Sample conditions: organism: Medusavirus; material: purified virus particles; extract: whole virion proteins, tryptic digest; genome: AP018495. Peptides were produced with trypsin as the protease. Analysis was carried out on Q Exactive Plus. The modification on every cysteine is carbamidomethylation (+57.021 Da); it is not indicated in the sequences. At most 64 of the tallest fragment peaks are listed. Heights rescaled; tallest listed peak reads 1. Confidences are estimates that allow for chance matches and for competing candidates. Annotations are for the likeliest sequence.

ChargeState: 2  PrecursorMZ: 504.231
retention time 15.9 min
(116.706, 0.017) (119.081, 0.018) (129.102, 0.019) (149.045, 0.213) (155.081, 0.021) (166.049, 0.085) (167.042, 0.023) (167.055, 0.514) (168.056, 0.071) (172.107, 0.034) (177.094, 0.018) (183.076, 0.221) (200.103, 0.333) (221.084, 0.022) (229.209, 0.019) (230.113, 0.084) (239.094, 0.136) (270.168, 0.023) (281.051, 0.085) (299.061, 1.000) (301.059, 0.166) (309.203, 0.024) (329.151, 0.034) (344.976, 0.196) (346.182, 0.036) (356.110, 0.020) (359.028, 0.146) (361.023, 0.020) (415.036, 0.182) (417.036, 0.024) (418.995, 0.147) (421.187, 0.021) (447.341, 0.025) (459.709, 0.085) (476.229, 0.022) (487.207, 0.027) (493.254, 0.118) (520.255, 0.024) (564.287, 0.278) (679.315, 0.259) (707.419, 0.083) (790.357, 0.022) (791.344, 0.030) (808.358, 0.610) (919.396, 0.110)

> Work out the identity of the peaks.
346.18  y3
493.25  y4
564.29  y5
679.32  y6
808.36  y7
200.10  b2
476.23  y4-NH3
790.36  y7-H2O
919.40  y8-NH3
459.71  y8-H2O++
183.08  b2-NH3
172.11  a2

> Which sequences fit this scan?
AQEDAFNGR - 99%

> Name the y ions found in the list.
y3, y4, y5, y6 and y7.

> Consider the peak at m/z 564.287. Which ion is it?
m/z 564.287: y5, the last 5 residues (AFNGR), charge 1+.

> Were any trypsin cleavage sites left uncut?
It has none.

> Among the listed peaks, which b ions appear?
b2.